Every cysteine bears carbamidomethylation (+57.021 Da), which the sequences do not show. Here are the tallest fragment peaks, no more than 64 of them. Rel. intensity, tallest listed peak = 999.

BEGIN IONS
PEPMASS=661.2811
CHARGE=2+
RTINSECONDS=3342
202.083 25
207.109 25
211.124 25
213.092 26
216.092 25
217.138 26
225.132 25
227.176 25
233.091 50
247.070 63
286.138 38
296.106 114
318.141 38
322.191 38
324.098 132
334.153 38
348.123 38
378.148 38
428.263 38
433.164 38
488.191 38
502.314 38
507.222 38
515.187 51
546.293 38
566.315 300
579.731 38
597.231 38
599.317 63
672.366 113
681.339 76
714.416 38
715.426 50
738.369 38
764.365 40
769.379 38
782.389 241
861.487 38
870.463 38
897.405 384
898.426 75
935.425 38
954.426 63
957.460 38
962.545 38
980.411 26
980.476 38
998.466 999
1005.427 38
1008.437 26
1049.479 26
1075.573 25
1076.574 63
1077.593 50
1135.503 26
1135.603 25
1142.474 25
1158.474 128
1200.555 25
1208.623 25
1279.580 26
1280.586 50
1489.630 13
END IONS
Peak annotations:
322.191,y2
566.315,y4
681.339,y5
782.389,y6
897.405,y7
998.466,y8
1158.474,y9
324.098,b2
764.365,y6-H2O
296.106,a2
348.123,int(TDM)
Suggested sequence: YCTDTDMLFR
How sure: 99%
Lower-ranked matches: none close
Calculated mass: 1320.5479 Da | Error: -0.2 ppm | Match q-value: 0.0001 | Residues the ladder does not order: M7-L8, F9-R10

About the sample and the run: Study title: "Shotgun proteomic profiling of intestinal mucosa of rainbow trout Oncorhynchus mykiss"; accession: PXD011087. Origin (species): Oncorhynchus mykiss. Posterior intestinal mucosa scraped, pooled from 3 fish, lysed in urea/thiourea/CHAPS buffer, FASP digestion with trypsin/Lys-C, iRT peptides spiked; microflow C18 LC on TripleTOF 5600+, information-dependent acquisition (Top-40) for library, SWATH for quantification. Recorded for this sample: material: posterior intestinal mucosa; treatment: mock exposure (sterile tryptic soya broth); time: 3 days post exposure; extract: FASP tryptic digest. The peptides come from proteins digested with trypsin. Acquisition was done on TripleTOF 5600.